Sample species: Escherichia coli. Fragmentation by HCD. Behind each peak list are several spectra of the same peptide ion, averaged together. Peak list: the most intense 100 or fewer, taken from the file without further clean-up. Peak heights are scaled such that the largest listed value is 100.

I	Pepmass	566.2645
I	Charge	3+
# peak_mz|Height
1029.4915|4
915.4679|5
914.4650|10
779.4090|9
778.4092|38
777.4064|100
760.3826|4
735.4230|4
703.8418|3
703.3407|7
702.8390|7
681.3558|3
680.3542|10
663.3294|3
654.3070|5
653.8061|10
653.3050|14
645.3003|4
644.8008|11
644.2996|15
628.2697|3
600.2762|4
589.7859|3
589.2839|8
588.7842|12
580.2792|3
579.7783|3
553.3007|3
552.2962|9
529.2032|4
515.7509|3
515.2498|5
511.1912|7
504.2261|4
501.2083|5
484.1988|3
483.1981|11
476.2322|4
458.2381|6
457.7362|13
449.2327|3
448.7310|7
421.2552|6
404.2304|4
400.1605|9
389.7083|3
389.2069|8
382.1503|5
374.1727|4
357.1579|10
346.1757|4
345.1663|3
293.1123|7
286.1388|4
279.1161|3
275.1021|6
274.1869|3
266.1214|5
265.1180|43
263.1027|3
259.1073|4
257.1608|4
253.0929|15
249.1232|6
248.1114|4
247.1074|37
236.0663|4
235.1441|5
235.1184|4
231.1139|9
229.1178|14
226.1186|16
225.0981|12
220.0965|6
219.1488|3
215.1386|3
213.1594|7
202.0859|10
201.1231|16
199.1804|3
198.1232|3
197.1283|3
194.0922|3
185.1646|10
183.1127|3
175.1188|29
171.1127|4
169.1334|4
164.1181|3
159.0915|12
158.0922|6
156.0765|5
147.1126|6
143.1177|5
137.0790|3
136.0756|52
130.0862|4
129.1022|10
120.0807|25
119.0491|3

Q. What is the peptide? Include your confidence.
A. EYVEFDHPQMFVR (confidence 0.99)

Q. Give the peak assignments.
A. 120.0807 is immonium F; 136.0756 is immonium Y; 137.0790 is immonium Y iso1; 158.0922 is y1-NH3; 175.1188 is y1; 198.1232 is internal PQ-CO; 201.1231 is internal VE-CO; 225.0981 is internal DH-CO; 226.1186 is internal PQ; 229.1178 is internal VE; 235.1184 is internal HP; 253.0929 is internal DH; 257.1608 is y2-NH3; 263.1027 is internal FD; 265.1180 is a2; 266.1214 is a2 iso1; 274.1869 is y2; 275.1021 is b2-H2O; 279.1161 is internal MF; 293.1123 is b2; 357.1579 is internal PQM; 374.1727 is b3-H2O; 389.2069 is y6++; 389.7083 is y6++ iso1; 400.1605 is internal FDH; 404.2304 is y3-NH3; 421.2552 is y3; 457.7362 is y7++; 458.2381 is y7++ iso1; 504.2261 is internal PQMF; 515.2498 is y8++; 515.7509 is y8++ iso1; 529.2032 is internal EFDH; 552.2962 is y4; 553.3007 is y4 iso1; 579.7783 is y9-H2O++; 580.2792 is y9-H2O++ iso1; 588.7842 is y9++; 589.2839 is y9++ iso1; 589.7859 is y9++ iso2; 644.2996 is y10-H2O++; 644.8008 is y10-H2O++ iso1; 645.3003 is y10-H2O++ iso2; 653.3050 is y10++; 653.8061 is y10++ iso1; 654.3070 is y10++ iso2; 663.3294 is y5-NH3; 680.3542 is y5; 681.3558 is y5 iso1; 702.8390 is y11++; 703.3407 is y11++ iso1; 703.8418 is y11++ iso2; 760.3826 is y6-NH3; 777.4064 is y6; 778.4092 is y6 iso1; 779.4090 is y6 iso2; 914.4650 is y7; 915.4679 is y7 iso1; 1029.4915 is y8

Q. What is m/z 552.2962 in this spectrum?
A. At m/z 552.2962 the ion is y4, which denotes the last 4 residues (MFVR), charge 1+.